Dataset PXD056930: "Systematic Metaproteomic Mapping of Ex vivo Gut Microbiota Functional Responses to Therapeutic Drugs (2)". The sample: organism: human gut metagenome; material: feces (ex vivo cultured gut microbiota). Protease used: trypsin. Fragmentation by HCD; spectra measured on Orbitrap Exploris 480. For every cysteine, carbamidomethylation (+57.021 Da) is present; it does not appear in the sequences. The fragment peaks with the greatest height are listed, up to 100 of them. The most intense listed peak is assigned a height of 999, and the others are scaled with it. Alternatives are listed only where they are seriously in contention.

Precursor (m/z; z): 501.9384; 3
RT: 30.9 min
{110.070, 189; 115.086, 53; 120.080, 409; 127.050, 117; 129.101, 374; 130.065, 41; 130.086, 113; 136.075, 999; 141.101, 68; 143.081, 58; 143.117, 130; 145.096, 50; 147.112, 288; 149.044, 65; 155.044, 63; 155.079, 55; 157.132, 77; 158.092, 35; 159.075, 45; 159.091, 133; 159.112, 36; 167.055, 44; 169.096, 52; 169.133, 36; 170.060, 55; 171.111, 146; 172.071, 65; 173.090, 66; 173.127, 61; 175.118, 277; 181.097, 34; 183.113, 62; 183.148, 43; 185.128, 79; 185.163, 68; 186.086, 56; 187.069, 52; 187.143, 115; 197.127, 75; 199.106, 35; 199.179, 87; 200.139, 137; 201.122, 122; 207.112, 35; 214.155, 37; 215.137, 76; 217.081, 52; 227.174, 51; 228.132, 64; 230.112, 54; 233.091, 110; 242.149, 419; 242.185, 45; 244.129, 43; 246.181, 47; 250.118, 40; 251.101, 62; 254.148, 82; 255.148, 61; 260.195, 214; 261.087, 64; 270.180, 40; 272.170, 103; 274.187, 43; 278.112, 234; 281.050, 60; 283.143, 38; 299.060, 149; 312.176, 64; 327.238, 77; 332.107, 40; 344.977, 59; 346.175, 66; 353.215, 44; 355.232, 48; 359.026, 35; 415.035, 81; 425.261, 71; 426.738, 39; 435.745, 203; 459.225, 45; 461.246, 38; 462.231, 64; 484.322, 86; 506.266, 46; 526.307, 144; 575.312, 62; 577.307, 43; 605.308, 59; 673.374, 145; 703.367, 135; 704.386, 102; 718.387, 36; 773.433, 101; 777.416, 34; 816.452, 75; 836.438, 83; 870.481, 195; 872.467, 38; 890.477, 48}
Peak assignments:
| m/z | ion |
|---|---|
| 110.070 | immonium H |
| 120.080 | immonium F |
| 129.101 | y1-H2O |
| 130.086 | y1-NH3 |
| 136.075 | immonium Y |
| 147.112 | y1 |
| 183.113 | y3(2+) |
| 244.129 | AAT internal |
| 250.118 | a2 |
| 261.087 | b2-NH3 |
| 278.112 | b2 |
| 426.738 | y8-H2O(2+) |
| 435.745 | y8(2+) |
| 462.231 | b4 |
| 577.307 | PGTLHA internal |
| 773.433 | y7 |
| 870.481 | y8 |
Candidates, best first:
* YNIAATPGTLHAFK (0.90)
Molecular formula: C70H106N18O19
Theoretical neutral mass: 1502.7882 Da
Precursor mass error: +3.5 ppm
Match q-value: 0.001
Residues whose order the peaks leave open: Y1-N2, I3-A4, A5-T6, G8-H11, A12-F13